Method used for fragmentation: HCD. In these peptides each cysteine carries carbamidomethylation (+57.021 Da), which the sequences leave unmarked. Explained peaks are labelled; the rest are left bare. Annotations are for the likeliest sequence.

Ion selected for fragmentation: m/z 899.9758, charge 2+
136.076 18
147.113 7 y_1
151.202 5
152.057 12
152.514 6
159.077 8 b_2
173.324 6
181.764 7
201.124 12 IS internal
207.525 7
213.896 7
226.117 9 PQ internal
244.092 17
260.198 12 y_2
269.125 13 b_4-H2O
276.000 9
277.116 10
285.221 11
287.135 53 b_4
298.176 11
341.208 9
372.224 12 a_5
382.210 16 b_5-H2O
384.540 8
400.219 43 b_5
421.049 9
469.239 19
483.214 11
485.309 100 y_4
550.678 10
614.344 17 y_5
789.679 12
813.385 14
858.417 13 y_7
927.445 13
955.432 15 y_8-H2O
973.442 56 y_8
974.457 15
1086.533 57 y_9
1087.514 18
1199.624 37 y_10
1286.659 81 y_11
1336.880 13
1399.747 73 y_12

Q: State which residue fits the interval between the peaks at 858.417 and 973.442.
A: The difference is 115.025, which corresponds to aspartate (D), residue mass 115.027.

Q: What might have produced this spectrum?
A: {"SAAGIISLLDEDEPQLK": "secure"}

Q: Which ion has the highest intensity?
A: It is y_4 at m/z 485.309: the last 4 residues (PQLK), charge 1+.

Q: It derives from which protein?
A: 26S proteasome non-ATPase regulatory subunit 1 (PSMD1, Q99460), residues 4 to 20.

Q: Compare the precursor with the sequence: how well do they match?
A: Calc. m/z 899.9753, error +0.6 ppm.

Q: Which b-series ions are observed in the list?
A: b2, b4 and b5.